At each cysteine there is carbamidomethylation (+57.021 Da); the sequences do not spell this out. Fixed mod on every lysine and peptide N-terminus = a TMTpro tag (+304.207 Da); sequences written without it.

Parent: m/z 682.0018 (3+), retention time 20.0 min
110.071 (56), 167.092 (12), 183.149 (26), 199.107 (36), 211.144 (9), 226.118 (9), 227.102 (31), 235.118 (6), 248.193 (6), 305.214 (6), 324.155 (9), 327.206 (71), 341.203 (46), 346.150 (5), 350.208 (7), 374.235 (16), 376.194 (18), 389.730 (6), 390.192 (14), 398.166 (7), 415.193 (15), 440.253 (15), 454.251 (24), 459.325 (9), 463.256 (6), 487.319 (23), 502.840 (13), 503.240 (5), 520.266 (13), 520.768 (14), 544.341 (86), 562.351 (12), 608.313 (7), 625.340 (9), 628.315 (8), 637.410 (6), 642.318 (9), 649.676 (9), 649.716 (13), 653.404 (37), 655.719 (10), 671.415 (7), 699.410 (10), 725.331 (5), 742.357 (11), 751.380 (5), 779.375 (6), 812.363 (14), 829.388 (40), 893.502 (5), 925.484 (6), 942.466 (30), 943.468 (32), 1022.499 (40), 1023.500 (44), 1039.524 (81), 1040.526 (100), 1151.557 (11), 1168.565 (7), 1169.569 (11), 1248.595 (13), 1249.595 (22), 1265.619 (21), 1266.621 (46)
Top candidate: S[+79.9663]LGHPEPLSNGRPQGN, confident
Chemical formula: C77[13C]7H136N25[15N]2O30P; Precursor mass error: -1.2 ppm; Intensity explained: 70%; Cleavages seen: 9 of 15; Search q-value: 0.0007; From protein: Presenilin-1 (PSEN1, P49768); Location: 43-58; Observed mass: 2042.984 Da; Residues the ladder does not order: S1-G3, G11-R12, P13-N16
Explained peaks: imm(H) (110.071) | PL-28 internal (183.149) | PE-28 internal (199.107) | PL internal (211.144) | PQ internal (226.118) | PE internal (227.102) | HP internal (235.118) | cleaved tag (305.214) | PEP internal (324.155) | b4-98(2+) (341.203) | b5-98(2+) (389.730) | b4(2+) (390.192) | y4-17 (398.166) | y4 (415.193) | b6-98(2+) (454.251) | b2-98 (487.319) | b6(2+) (503.240) | y10(2+) (520.266) | y10(2+) 13C (520.768) | b3-98 (544.341) | PLSNGR internal (625.340) | y6 (628.315) | b3 (642.318) | y7-17 (725.331) | y7 (742.357) | a4 (751.380) | b4 (779.375) | y8-17 (812.363) | y8 (829.388) | y9 (942.466) | y9 13C (943.468) | y10-17 (1022.499) | y10-17 13C (1023.500) | y10 (1039.524) | y10 13C (1040.526) | y11 (1168.565) | y12-17 (1248.595) | y12 (1265.619)

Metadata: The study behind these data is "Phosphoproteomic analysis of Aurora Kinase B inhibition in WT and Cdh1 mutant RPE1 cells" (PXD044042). The sample is from Homo sapiens. Sample details: strain: RPE1; material: cells; tmt mix: wild type and Cdh1 mutant, barasertib and untreated. Peptides were generated by digestion with trypsin. The spectra come from Orbitrap Eclipse, and fragmentation was by HCD.